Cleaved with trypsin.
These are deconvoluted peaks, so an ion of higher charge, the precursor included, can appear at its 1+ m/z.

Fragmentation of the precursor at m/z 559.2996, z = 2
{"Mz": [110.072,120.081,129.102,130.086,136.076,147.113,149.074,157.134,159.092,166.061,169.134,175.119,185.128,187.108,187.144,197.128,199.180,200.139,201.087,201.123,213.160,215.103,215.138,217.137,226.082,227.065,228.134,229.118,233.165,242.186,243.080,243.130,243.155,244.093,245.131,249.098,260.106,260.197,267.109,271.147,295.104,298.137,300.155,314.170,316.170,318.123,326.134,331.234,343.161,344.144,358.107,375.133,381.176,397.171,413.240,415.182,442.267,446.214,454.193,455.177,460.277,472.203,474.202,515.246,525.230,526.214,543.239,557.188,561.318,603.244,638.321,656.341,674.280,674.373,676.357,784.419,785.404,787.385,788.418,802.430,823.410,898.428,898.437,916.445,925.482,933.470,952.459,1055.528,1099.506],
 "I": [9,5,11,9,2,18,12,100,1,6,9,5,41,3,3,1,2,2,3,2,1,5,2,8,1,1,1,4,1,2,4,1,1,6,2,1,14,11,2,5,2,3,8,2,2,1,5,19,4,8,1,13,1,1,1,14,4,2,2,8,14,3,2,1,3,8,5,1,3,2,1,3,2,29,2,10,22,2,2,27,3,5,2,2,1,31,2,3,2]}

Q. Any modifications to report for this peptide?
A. No, none.

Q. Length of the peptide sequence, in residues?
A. The peptide has 10 residues.

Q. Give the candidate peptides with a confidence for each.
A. ALMQDVEALK (prob. 99%)

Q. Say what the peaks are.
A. y1-H2O at 129.102, y1-NH3 at 130.086, y1 at 147.113, a2 at 157.134, b2 at 185.128, internal-DV-CO at 187.108, internal-EA at 201.087, internal-VE-CO at 201.123, internal-DV at 215.103, internal-LM-CO at 217.137, internal-VE at 229.118, y2-H2O at 242.186, internal-QD at 244.093, internal-LM at 245.131, internal-MQ at 260.106, y2 at 260.197, internal-VEA at 300.155, internal-EAL at 314.170, b3 at 316.170, internal-DVE-H2O at 326.134, y3 at 331.234, internal-QDV at 343.161, internal-DVE at 344.144, internal-MQD at 375.133, internal-VEAL at 413.240, internal-DVEA at 415.182, y4-H2O at 442.267, y4 at 460.277, internal-QDVE at 472.203, internal-MQDV at 474.202, y6 at 674.373, y7-H2O at 784.419, y7-NH3 at 785.404, y7 at 802.430, y8-NH3 at 916.445, y8 at 933.470